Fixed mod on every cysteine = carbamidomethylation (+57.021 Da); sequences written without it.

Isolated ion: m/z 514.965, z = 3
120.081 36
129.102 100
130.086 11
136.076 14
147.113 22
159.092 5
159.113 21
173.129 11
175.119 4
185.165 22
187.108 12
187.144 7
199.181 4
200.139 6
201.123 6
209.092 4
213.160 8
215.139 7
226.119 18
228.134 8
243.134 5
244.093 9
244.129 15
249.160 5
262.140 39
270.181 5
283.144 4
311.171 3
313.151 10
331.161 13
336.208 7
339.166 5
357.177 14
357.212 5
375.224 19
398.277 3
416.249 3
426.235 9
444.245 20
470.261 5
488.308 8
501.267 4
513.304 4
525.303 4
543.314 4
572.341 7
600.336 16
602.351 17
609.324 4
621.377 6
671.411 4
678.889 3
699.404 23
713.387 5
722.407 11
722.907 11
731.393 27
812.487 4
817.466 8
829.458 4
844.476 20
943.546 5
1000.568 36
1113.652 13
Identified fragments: {"129.10": "y1-H2O", "262.14": "y2", "1000.57": "y9", "731.39": "y6", "699.40": "b7", "147.11": "y1", "185.17": "int. VI-CO", "159.11": "a2", "444.25": "int. SDKI", "844.48": "y7", "375.22": "y3", "602.35": "y5", "600.34": "b6", "244.13": "y2-H2O", "357.18": "int. IEN", "1113.65": "y10", "331.16": "int. SDK", "187.11": "b2", "722.91": "y13^2 M+1", "722.41": "y13^2", "130.09": "y1-NH3", "313.15": "int. SDK-H2O", "244.09": "int. EN", "488.31": "y4", "213.16": "int. VI", "228.13": "int. NL", "215.14": "int. IE-CO", "572.34": "a6", "621.38": "y11^2", "200.14": "int. NL-CO", "713.39": "y6-H2O", "243.13": "int. IE", "270.18": "int. IGV", "339.17": "int. IEN-H2O", "357.21": "y3-H2O", "470.26": "int. IENL", "943.55": "y8", "671.41": "a7", "525.30": "b5-H2O", "543.31": "b5", "812.49": "b8", "398.28": "int. KIGV", "678.89": "y12^2"}
Proposed peptide: VSDKIGVIENLIDK (confident)
Intensity explained: 79% | Cleavages seen: 13 of 13 | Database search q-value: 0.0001 | Species: Acetivibrio thermocellus | Order not shown by the fragments: none

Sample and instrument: Sample conditions: organism: SEM1b microbial consortium (Ruminiclostridium thermocellum, Coprothermobacter proteolyticus, Methanothermobacter thermautotrophicus and others); material: cells from culture; medium: spruce cellulose medium; time: 23 h. The proteins had been digested by trypsin. Mass spectrometer: Q Exactive. Fragmentation method: HCD.